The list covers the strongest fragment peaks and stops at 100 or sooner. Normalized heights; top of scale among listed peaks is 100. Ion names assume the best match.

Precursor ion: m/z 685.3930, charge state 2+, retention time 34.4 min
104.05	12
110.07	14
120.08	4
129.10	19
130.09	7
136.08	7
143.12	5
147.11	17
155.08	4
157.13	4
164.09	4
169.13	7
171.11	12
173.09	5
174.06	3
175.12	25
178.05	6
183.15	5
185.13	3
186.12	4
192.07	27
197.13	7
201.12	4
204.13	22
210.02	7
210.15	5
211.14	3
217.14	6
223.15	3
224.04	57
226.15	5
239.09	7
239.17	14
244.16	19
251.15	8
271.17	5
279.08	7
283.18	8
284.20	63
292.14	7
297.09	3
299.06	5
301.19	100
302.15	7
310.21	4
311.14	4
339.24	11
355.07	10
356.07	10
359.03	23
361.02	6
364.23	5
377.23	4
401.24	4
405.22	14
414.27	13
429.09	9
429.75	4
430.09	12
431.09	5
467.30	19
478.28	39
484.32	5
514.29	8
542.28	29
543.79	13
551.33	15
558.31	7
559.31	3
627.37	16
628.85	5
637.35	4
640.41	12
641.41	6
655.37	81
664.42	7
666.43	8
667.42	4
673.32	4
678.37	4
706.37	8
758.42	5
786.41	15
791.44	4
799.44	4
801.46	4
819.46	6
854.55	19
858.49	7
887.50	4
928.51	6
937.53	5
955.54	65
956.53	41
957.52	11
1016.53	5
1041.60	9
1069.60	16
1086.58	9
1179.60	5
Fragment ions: y1 +K at 147.11, y2 +G at 204.13, y3 +P at 301.19, y4 +L at 414.27, y5 +H at 551.33, y6 +I at 664.42, y7 +H at 801.46, y7^2 at 401.24, y8 +G at 858.49, y8^2 at 429.75, y9 +P at 955.54, y9^2 at 478.28, y10 +M at 1086.58, y10^2 at 543.79, y12^2 +GI at 628.85, b2 +IG at 171.11, b3 +I at 284.20, b7 at 706.37, b8 +I at 819.46, b10 +HL at 1069.60, y1-H2O at 129.10, y1-NH3 at 130.09, y2-H2O at 186.12, y3-H2O at 283.18, a2 at 143.12, a7 at 678.37, a10 at 1041.60, internal-PG at 155.08, internal-LP-CO at 183.15, internal-LP at 211.14, internal-HI-CO at 223.15, internal-HI at 251.15, internal-PGH at 292.14, internal-GIM at 302.15, internal-IHL at 364.23, internal-PGHI at 405.22, internal-PGHIH at 542.28, internal-PGHIHL at 655.37, imm(M) at 104.05, imm(H) at 110.07
Top hit: IGIMPGHIHLPGK, near certain, 99%
Modified residues: none
Elemental formula: C63H104N18O14S
Intensity explained: 54%
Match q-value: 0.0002
Order taken from the database: none

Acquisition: enzyme=trypsin. Measured on Q Exactive HF.